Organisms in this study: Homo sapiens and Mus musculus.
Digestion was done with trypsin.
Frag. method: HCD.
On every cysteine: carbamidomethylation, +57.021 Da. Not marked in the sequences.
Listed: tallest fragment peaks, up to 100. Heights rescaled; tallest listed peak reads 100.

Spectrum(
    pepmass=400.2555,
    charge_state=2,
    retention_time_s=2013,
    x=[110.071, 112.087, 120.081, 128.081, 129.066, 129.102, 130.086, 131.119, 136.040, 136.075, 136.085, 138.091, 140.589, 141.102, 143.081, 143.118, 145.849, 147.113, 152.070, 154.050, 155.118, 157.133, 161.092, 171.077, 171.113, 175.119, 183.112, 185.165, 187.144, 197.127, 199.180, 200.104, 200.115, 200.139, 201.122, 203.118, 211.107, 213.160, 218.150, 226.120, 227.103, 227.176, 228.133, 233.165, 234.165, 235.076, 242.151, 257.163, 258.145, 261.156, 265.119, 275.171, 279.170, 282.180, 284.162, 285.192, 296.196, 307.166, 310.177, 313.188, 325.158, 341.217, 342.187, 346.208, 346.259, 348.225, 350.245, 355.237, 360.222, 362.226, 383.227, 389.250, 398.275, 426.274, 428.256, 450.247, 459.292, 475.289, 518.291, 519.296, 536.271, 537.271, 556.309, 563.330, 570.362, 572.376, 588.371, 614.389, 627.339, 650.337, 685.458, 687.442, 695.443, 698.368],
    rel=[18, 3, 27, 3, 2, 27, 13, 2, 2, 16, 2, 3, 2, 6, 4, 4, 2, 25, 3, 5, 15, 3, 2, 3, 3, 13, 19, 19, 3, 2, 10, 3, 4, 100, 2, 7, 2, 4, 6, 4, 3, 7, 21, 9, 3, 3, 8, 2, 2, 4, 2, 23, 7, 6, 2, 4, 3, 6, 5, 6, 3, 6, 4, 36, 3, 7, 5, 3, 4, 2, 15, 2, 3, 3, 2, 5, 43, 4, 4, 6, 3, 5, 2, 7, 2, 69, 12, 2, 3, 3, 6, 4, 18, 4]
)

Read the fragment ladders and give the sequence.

The precursor is at m/z 400.2555, its charge is 2+, and its neutral mass is 798.496 Da.

y ions read from the C-terminal end; the starting point is water plus a proton (19.018):
y1 147.113: +128.095 = K
y2 218.150: +71.037 = A
y3 275.171: +57.021 = G
y4 346.208: +71.037 = A
y5 459.292: +113.084 = L/I
y6 572.376: +113.084 = L/I
y7 685.458: +113.082 = L/I
Intact peptide (MH+) less the final y ion: 114.05 = N

b series | from N-terminus | start H+ (1.007):
b2 228.133: +227.126 = a gap that fits A + R, or L/I + N, or Q + V (order open)
b3 341.217: +113.084 = L/I

The match is NLLLAGAK (calculated mass 798.496 Da). The ladders do not distinguish L from I.

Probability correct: 99%
Fragment matches: internal-AG 129.066; y1-H2O 129.102; y1-NH3 130.086; y1 147.113; internal-LL-CO 199.180; internal-AGA 200.104; a2 200.139; y2-NH3 201.122; b2-NH3 211.107; y2 218.150; internal-LL 227.176; b2 228.133; internal-LAG 242.151; y3-H2O 257.163; y3-NH3 258.145; y3 275.171; internal-LAGA 313.188; b3 341.217; y4 346.208; y5 459.292; y6 572.376; y7 685.458